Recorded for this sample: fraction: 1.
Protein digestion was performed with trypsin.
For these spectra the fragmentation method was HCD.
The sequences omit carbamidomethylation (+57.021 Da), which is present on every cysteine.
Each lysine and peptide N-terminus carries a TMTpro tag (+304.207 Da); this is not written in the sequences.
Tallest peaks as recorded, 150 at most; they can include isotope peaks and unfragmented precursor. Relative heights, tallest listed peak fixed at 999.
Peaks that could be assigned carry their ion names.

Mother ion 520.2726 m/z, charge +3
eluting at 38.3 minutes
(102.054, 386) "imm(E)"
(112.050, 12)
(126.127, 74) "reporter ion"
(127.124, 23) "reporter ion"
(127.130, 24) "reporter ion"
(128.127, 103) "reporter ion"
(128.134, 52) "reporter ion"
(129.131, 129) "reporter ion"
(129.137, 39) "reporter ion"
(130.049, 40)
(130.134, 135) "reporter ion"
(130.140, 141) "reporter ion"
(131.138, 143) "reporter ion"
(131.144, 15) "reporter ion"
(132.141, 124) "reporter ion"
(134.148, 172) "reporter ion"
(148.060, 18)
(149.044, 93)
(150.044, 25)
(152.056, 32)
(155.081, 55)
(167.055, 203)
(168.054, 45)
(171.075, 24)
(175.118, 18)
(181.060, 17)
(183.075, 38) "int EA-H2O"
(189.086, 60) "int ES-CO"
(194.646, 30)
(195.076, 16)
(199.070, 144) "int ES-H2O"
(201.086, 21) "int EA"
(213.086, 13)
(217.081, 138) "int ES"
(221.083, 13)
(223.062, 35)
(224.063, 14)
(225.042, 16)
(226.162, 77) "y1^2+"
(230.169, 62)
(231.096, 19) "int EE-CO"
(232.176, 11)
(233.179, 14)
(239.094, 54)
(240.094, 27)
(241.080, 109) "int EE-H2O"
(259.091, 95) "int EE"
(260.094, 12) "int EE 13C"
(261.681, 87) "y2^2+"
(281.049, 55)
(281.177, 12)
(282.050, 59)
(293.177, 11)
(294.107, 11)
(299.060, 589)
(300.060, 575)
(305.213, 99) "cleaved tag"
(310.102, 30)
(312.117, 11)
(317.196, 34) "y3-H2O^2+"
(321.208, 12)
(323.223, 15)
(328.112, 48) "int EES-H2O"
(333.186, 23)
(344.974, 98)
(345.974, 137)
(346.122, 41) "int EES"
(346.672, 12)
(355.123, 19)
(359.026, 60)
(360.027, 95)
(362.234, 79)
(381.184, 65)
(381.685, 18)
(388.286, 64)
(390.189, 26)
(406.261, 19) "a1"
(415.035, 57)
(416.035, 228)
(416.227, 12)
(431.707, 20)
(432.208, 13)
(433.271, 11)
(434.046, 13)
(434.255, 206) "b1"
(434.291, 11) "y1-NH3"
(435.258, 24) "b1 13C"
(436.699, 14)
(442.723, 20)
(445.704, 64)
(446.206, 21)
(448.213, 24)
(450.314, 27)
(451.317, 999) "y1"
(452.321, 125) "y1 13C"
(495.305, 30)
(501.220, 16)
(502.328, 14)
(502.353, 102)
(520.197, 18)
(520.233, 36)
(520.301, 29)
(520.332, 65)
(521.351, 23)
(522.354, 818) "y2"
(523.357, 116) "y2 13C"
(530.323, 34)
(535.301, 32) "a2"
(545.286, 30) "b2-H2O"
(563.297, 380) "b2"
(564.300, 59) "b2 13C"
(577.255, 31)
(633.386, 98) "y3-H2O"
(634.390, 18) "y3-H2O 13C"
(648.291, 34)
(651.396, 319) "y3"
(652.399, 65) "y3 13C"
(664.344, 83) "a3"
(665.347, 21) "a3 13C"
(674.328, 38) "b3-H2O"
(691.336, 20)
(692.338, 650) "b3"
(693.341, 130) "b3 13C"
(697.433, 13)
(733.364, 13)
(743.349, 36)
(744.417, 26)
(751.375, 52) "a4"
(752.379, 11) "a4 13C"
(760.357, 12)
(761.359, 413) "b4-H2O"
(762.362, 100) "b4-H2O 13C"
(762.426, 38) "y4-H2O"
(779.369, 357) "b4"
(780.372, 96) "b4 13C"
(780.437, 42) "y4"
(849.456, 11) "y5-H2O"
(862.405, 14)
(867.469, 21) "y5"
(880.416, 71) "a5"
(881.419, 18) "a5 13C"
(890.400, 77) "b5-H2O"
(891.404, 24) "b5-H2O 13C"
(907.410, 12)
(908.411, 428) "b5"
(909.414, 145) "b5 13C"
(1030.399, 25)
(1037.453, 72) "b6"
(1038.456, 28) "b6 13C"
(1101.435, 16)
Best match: EEESEEAK
Conf.: 99%
Modifications: only the fixed ones; Molecular formula: C53[13C]14H109N11[15N]4O26; Calculated monoisotopic mass: 1557.8019 Da; Matched intensity: 68%; Cleavages seen: 7 of 7; Neutral mass: 1557.796 Da; Order not fixed by the main ion series: none